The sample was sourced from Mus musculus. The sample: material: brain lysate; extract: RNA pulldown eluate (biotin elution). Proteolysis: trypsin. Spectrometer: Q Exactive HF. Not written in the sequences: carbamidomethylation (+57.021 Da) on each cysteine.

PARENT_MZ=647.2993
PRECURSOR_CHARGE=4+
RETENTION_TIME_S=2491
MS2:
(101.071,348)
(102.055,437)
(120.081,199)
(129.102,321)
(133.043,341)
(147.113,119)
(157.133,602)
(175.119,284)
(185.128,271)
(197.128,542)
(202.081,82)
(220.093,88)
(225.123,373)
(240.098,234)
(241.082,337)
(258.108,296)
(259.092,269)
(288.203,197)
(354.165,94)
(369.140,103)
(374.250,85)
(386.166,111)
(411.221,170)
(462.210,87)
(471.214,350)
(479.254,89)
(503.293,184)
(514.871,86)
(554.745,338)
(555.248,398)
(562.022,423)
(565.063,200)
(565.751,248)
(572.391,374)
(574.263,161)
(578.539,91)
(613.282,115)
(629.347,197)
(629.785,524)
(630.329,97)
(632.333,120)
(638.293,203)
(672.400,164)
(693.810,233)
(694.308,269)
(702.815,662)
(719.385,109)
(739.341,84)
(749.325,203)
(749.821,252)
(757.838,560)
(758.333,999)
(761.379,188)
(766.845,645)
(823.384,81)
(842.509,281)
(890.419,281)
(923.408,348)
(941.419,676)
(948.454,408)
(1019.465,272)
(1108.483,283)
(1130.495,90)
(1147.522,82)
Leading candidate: [-17.0265]-QLEEEKNSLQEQQEEEEEARK, almost certain, 99%
Elemental formula: C105H168N30O46
Monoisotopic mass: 2585.1729 Da
Bond coverage: 14 of 20
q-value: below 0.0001
Residues whose order the peaks leave open: Q1-L2, E4-S8, A19-R20
Peak identities:
101.071  Imm-Q
102.055  Imm-E
129.102  y1-18
147.113  y1
197.128  a2
202.081  internal NS
225.123  b2
240.098  internal QE-18
241.082  internal EE-18
258.108  internal QE
259.092  internal EE
354.165  b3
374.250  y3
386.166  internal QEQ
462.210  b8-18^2+
471.214  b8^2+
503.293  y4
565.751  y9-17^2+
574.263  y9^2+
629.785  y10-17^2+
632.333  y5
638.293  y10^2+
693.810  y11-18^2+
694.308  y11-17^2+
702.815  y11^2+
757.838  y12-18^2+
758.333  y12-17^2+
761.379  y6
766.845  y12^2+
823.384  y13^2+
890.419  y7
923.408  b8-18
941.419  b8
1019.465  y8
1130.495  y9-17
1147.522  y9